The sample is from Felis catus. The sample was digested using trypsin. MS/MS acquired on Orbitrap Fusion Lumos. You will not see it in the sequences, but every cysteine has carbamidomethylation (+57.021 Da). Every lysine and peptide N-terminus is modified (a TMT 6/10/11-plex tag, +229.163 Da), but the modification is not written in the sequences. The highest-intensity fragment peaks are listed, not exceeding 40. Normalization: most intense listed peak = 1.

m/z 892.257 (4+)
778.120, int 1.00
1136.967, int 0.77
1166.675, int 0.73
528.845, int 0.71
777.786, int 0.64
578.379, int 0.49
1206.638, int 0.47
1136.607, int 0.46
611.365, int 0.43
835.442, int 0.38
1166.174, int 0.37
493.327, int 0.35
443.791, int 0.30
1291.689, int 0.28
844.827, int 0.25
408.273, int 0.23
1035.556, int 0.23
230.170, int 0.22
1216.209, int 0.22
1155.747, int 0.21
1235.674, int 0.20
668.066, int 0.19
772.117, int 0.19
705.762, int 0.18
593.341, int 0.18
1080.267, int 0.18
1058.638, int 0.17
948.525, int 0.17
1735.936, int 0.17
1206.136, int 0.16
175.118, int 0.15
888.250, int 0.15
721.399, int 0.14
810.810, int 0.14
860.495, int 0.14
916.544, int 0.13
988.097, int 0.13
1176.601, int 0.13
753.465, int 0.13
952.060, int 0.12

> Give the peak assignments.
778.12: b18+++ M+1; 1166.68: b18++ M+1; 528.85: b6++; 777.79: b18+++; 578.38: b7++; 1136.61: y10; 611.37: b13+++; 835.44: y7; 1166.17: b18++; 493.33: b5++; 443.79: b4++; 408.27: b3++; 1035.56: y9; 230.17: intact tag; 1155.75: b7; 1235.67: y11; 668.07: b15+++; 705.76: b16+++; 593.34: y5; 948.53: y8; 1206.14: y22++; 175.12: y1; 721.40: y6; 810.81: b19+++; 916.54: b13++; 753.47: b10-NH3++; 952.06: b14++

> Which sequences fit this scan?
VKEAVAVPNRPPDAVLTDVTSLNQAALYR (almost certain)

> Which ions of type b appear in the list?
b3, b4, b5, b6, b7, b13, b14, b15, b16, b18 and b19.